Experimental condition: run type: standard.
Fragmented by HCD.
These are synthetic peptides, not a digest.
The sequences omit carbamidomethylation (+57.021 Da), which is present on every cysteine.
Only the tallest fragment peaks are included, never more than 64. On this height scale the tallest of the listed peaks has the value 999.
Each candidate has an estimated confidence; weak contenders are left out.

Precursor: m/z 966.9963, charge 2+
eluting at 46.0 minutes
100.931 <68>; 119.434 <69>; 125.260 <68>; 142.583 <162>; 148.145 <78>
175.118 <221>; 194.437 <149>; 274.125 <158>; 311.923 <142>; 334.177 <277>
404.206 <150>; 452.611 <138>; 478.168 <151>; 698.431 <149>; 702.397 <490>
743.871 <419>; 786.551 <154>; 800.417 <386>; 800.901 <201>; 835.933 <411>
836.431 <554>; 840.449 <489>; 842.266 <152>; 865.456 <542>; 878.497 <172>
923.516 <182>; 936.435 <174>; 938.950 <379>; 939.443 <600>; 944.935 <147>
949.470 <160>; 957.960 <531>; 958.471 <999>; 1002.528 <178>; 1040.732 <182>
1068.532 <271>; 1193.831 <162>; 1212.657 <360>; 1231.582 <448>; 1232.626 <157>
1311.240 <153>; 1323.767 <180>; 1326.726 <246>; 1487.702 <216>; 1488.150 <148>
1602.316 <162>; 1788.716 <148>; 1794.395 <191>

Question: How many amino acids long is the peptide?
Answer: Peptide length = 16 residues.

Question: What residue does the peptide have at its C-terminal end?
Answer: R, that is, arginine.

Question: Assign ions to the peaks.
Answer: [(175.118, "y(1)+ +R"), (702.397, "y(6)+"), (865.456, "y(7)+ +Y"), (1002.528, "y(8)+ +H"), (1212.657, "y(10)+ +PL"), (743.871, "y(12)++ +CN"), (800.417, "y(13)++ +I"), (835.933, "y(14)++ +A"), (334.177, "b(3)+ +YVA"), (1068.532, "b(9)+"), (1231.582, "b(10)+ +Y"), (836.431, "b(14)++"), (958.471, "precursor-NH3++"), (274.125, "internal IC")]

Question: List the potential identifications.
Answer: YVAICNPLHYPVLMSR - 0.99

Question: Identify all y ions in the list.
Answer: y1, y6, y7, y8, y10, y12, y13 and y14.